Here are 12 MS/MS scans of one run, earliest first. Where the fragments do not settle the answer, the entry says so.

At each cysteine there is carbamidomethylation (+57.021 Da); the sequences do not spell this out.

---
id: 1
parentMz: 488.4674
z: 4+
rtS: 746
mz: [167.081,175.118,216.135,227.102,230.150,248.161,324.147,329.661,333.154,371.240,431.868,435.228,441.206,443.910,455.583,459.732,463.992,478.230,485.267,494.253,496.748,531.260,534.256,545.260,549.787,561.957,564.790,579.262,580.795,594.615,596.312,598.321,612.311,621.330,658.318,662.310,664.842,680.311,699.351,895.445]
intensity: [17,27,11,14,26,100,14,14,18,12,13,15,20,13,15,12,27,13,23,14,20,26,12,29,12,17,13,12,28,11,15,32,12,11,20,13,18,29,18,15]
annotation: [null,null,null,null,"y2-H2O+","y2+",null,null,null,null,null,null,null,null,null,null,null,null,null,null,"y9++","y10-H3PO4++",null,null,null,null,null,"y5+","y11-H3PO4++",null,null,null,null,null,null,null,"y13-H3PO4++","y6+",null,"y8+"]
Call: AGTKS[+79.9663]PAVS[+79.9663]PSKTSEDTK
ID confidence: 75%
Close rivals: AGT[+79.9663]KSPAVS[+79.9663]PSKTSEDTK - 10%
The doubt is over which residue is modified.
Protein's organism: Mus musculus
Observed mass: 1949.840 Da

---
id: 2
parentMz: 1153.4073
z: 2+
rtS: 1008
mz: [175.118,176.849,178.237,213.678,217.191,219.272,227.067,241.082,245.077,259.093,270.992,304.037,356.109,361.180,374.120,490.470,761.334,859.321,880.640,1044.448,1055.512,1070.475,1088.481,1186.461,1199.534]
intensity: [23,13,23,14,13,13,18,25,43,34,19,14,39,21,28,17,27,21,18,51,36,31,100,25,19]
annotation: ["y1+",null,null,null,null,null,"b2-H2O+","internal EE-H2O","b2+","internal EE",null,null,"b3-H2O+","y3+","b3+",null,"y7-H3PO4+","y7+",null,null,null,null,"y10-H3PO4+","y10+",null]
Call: EDEEEDEDEPTETETS[+79.9663]GER
ID confidence: 60%
Close rivals: EDEEEDEDEPTETET[+79.9663]SGER - 15%; EDEEEDEDEPTET[+79.9663]ETSGER - 10%
The doubt is over which residue is modified.
Protein's organism: Mus musculus
Observed mass: 2304.800 Da

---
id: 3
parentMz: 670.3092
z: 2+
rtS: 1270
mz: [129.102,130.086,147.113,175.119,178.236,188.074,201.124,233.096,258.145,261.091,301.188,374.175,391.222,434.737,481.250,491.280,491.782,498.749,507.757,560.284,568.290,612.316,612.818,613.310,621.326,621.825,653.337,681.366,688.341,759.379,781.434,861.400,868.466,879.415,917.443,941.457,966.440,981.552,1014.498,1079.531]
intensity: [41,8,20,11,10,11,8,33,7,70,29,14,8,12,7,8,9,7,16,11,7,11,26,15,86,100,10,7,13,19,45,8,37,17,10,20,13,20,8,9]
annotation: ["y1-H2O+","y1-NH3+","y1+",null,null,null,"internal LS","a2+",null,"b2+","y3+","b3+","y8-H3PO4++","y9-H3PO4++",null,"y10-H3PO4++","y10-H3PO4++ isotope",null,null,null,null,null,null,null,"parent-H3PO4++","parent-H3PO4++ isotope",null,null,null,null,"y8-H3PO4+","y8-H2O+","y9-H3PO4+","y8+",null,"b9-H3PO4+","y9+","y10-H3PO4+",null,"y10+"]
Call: MELSPSRAS[+79.9663]PGK
ID confidence: 70%
Close rivals: MELSPS[+79.9663]RASPGK - 15%
The doubt is over which residue is modified.
Protein's organism: Mus musculus
Observed mass: 1338.604 Da

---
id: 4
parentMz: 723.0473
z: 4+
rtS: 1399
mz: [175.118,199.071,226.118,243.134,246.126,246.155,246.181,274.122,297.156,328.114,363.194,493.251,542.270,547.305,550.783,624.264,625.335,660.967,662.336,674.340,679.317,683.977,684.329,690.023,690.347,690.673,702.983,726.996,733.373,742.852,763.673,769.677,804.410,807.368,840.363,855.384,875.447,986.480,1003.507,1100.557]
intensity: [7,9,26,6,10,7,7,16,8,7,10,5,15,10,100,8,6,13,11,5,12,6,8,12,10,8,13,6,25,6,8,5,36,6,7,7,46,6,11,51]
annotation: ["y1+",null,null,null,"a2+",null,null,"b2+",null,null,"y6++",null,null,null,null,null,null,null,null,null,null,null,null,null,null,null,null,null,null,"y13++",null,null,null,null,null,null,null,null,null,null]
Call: ICLEAGS[+79.9663]PTGS[+79.9663]GDQSSRGEDAEGHRR
ID confidence: 30%
Close rivals: ICLEAGS[+79.9663]PT[+79.9663]GSGDQSSRGEDAEGHRR - 15%; another sequence or form - 55%
The doubt is over which residue is modified.
Observed mass: 2888.160 Da
Likely co-fragmented peptide: ESEPQAAADATEVK (2+, m/z 723.34): y2+ = 246.181, y5+ = 547.305, y6+ = 662.336, y7+ = 733.373, y8+ = 804.410, y9+ = 875.447, y10+ = 1003.507, y11+ = 1100.557

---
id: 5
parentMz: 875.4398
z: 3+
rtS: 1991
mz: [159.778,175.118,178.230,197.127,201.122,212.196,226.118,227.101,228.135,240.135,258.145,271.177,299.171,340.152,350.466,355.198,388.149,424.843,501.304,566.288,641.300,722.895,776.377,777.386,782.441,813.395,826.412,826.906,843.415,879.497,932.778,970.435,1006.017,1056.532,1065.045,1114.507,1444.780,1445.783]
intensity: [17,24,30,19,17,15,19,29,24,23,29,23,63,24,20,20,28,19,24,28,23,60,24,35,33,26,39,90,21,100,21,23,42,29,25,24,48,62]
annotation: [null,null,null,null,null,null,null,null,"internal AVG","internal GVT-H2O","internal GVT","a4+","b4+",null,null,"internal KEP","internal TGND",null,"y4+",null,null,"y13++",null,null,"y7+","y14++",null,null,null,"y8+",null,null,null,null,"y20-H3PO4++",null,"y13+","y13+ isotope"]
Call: AAVGVTGNDITT[+79.9663]PPNKEPPPSPEKK
ID confidence: 65%
Close rivals: AAVGVT[+79.9663]GNDITTPPNKEPPPSPEKK - 15%; AAVGVTGNDIT[+79.9663]TPPNKEPPPSPEKK - 5%
The doubt is over which residue is modified.
Protein's organism: Mus musculus
Observed mass: 2623.298 Da

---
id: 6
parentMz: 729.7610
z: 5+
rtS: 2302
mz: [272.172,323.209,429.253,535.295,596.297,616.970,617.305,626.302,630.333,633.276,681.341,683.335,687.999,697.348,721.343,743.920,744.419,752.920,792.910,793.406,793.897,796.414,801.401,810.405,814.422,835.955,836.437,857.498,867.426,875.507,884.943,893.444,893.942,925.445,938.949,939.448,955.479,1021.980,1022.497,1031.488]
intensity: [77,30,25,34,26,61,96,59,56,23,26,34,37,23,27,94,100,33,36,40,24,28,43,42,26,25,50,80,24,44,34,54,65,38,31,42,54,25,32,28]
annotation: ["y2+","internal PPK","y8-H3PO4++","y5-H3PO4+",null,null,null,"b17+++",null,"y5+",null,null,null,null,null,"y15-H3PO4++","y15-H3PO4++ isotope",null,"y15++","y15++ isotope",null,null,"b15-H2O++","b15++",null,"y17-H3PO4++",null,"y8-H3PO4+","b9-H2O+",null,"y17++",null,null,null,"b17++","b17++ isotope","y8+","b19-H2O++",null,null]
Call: ARPSSPSTTWHRPASPCPSPGPGHALPPKPPS[+79.9663]PR
ID confidence: 60%
Close rivals: another sequence or form - 40%
Observed mass: 3643.769 Da

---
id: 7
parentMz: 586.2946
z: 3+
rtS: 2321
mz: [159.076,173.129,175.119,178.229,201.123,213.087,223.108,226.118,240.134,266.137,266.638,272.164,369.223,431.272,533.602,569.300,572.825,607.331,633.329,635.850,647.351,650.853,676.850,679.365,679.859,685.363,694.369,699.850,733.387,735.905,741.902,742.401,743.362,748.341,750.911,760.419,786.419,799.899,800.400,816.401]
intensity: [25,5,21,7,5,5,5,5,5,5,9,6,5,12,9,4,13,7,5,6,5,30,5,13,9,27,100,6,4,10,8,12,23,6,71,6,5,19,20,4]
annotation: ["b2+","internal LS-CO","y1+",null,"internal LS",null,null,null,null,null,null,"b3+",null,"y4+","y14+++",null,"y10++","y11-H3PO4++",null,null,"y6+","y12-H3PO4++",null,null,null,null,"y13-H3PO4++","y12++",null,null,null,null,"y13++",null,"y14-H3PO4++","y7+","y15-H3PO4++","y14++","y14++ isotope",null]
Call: SALSSS[+79.9663]LRDLSEAGKR
ID confidence: 90%
Close rivals: SALSS[+79.9663]SLRDLSEAGKR - 5%
The doubt is over which residue is modified.
Mods: phosphorylation on S6
Protein's organism: Mus musculus
Observed mass: 1755.862 Da

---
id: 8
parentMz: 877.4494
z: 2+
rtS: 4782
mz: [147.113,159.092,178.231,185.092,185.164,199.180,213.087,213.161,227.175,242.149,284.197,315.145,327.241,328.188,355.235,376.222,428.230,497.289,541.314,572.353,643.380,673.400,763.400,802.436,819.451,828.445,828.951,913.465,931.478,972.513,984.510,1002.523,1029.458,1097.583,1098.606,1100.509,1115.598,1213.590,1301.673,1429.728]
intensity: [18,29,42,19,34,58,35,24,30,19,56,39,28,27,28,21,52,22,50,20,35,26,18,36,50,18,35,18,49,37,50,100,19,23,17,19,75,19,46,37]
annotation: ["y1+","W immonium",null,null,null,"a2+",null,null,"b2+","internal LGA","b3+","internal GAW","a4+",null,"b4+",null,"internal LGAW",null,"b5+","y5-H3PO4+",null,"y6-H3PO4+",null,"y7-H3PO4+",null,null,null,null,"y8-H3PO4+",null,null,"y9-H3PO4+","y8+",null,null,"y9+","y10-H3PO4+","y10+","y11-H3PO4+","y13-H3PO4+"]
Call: ILGAWLAEETSS[+79.9663]LRK
ID confidence: 55%
Close rivals: ILGAWLAEETS[+79.9663]SLRK - 40%
The doubt is over which residue is modified.
Protein's organism: Mus musculus
Observed mass: 1752.884 Da

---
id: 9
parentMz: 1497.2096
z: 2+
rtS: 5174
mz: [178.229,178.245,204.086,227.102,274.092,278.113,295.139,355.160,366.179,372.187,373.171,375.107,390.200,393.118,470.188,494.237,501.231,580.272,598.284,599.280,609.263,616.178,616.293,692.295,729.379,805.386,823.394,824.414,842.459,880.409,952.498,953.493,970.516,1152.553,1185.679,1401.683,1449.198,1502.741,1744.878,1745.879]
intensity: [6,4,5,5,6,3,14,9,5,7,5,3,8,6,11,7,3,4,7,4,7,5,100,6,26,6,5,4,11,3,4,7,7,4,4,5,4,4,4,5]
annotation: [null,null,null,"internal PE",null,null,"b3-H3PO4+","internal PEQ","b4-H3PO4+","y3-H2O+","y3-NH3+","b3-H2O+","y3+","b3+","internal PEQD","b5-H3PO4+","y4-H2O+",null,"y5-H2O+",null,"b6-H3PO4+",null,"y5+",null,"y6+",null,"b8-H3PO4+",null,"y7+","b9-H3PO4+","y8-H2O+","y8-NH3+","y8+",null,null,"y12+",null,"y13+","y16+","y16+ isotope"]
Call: S[+79.9663]PQAQDTLGSLAGGQTGCTIQLLPEQDK
ID confidence: 99%
Mods: phosphorylation on S1
Protein's organism: Mus musculus
Observed mass: 2992.405 Da

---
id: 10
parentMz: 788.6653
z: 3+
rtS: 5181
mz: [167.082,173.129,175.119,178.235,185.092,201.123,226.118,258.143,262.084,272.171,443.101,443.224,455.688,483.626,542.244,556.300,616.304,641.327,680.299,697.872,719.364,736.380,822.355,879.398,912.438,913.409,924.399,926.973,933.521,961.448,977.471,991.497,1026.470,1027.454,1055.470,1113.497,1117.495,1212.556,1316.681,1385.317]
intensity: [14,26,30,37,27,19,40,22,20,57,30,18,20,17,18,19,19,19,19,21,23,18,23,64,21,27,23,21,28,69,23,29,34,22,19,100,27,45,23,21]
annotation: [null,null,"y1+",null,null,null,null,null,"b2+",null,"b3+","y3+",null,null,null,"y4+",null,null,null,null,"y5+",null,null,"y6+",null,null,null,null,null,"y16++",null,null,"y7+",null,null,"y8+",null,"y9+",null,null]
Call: CTT[+79.9663]PPADSELVSFCYLHMR
ID confidence: 95%
Mods: phosphorylation on T3
Protein's organism: Mus musculus
Observed mass: 2362.974 Da

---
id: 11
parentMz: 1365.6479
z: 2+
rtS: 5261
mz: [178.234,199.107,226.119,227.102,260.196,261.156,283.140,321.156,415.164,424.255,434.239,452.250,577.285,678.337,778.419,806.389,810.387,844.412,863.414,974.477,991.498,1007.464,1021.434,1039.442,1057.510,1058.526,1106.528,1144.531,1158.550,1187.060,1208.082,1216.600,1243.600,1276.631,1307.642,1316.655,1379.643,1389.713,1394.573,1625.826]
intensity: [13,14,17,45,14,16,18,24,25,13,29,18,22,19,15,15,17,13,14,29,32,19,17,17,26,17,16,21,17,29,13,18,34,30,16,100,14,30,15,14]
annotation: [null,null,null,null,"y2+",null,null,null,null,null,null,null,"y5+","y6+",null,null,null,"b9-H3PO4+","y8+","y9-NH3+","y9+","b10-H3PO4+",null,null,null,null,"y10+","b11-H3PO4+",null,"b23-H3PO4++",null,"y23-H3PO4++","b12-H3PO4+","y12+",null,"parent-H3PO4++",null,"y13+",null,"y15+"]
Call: SLS[+79.9663]TSGESLYHVLGLDKNATSDDIK
ID confidence: 25%
Close rivals: SLSTSGES[+79.9663]LYHVLGLDKNATSDDIK - 25%; SLSTS[+79.9663]GESLYHVLGLDKNATSDDIK - 20%; SLST[+79.9663]SGESLYHVLGLDKNATSDDIK - 15%
The doubt is over which residue is modified.
Protein's organism: Mus musculus
Observed mass: 2729.281 Da

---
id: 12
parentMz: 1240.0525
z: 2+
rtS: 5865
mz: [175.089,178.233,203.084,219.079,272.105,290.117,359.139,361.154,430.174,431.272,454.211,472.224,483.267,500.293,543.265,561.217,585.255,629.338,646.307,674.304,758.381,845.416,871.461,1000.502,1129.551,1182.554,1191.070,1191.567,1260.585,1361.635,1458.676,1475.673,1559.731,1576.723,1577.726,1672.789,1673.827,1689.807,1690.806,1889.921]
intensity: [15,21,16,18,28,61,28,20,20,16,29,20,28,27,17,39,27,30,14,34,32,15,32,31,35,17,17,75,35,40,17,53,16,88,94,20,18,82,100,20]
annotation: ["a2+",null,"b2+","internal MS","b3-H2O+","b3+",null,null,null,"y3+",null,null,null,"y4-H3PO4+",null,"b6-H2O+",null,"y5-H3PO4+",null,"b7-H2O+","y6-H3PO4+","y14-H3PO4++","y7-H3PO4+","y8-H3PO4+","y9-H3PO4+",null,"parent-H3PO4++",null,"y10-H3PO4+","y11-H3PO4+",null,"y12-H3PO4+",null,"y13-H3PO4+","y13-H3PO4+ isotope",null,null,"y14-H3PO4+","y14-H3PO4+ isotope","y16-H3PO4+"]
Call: AMSMASILTNTMEELEES[+79.9663]RQK
ID confidence: 99%
Mods: phosphorylation on S18
Protein's organism: Mus musculus
Observed mass: 2478.090 Da

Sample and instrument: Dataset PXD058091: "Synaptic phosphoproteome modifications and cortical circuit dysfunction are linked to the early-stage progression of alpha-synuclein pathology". organism=Mus musculus. Sample details: strain: C57; material: sensorimotor cortex homogenate; treatment: alpha-synuclein preformed fibrils; time: 3 months post-injection; extract: phosphopeptide enrichment (PolyMAC). Proteolytic enzyme: trypsin. Spectra from Orbitrap Fusion Lumos, fragmentation method HCD.